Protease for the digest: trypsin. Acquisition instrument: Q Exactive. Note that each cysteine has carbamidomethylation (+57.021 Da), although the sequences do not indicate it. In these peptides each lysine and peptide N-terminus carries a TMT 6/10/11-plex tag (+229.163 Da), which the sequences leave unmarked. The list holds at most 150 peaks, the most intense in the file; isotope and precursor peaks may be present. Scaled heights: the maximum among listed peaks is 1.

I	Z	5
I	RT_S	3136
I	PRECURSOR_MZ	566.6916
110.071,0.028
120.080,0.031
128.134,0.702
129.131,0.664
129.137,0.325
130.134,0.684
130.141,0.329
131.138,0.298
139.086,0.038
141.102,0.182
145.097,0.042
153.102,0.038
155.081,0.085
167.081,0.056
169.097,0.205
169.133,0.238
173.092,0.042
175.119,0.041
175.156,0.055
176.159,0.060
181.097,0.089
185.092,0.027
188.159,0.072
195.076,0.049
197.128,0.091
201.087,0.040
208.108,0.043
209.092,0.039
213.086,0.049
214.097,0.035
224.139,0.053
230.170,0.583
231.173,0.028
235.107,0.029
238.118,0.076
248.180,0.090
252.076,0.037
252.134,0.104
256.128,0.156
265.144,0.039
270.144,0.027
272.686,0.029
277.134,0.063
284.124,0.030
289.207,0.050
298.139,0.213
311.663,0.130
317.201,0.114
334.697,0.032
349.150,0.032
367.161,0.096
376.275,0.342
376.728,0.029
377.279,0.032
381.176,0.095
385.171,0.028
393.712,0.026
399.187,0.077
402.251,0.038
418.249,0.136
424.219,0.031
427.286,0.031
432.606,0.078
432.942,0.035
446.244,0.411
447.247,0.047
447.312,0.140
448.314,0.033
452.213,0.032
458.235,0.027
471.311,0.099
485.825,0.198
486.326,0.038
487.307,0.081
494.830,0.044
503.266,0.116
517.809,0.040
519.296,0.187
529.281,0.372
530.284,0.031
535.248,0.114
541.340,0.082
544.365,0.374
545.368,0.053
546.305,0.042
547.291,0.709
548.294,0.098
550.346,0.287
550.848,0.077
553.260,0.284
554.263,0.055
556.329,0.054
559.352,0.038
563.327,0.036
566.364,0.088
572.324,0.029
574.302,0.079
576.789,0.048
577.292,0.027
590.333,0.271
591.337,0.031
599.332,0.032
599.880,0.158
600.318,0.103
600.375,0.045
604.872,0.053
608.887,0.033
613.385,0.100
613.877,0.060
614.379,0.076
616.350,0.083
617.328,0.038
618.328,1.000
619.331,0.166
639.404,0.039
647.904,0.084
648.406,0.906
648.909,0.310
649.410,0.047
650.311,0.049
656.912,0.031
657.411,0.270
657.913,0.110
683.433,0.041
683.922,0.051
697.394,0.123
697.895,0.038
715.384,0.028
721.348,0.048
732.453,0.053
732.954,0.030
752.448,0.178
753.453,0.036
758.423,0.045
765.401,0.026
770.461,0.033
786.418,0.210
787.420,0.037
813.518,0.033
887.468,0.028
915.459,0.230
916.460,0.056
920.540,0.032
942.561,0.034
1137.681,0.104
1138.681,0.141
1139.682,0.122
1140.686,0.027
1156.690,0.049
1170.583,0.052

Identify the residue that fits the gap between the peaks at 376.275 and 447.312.
Gap 71.037: alanine (A), residue mass 71.037.

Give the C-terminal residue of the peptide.
Lysine (K).

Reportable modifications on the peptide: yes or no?
Yes, the peptide bears phosphorylation on T10 and phosphorylation on S17.

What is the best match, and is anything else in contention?
SETAPAETAT(ph)PAPVEKS(ph)PAK
Assignment confidence: fairly high, 85%
Other candidates: SETAPAET(ph)ATPAPVEKS(ph)PAK - very low, 15%

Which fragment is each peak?
128.134,tag reporter
129.131,tag reporter
129.137,tag reporter
130.134,tag reporter
130.141,tag reporter
131.138,tag reporter
141.102,AP-CO internal
145.097,TA-CO internal
155.081,TA-H2O internal
169.097,AP internal
169.133,PV-CO internal
173.092,TA internal
197.128,PV internal
201.087,AE internal
230.170,intact tag
231.173,intact tag+i
252.134,TAP-H2O internal
270.144,TAP internal
272.686,y3^2
289.207,a1
298.139,PAE internal
317.201,b1
376.275,y1
377.279,y1+i
399.187,ETAP internal
418.249,a2
446.244,b2
447.247,b2+i
447.312,y2
448.314,y2+i
485.825,y5-H3PO4^2
486.326,y5-H3PO4^2+i
487.307,EK internal
519.296,a3
529.281,b3-H2O
530.284,b3-H2O+i
544.365,y3
545.368,y3+i
547.291,b3
548.294,b3+i
550.346,y6-H3PO4^2
550.848,y6-H3PO4^2+i
590.333,y6-H2O^2
599.332,y6^2
599.880,y7-H3PO4^2
600.318,b4-H2O
613.385,y4-H3PO4
618.328,b4
619.331,b4+i
648.406,y8-H3PO4^2
648.909,y8-H3PO4^2+i
649.410,y8-H3PO4^2+2i
683.922,y9-H3PO4^2
697.394,y8^2
697.895,y8^2+i
715.384,b5
732.453,y10-H3PO4^2
732.954,y10-H3PO4^2+i
758.423,a6
786.418,b6
787.420,b6+i
887.468,a7
915.459,b7
916.460,b7+i
1170.583,b10-H3PO4

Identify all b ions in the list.
b1, b2, b3, b4, b5, b6 and b7.

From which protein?
Histone H1.5 (H1-5, P16401), residues 2 to 21.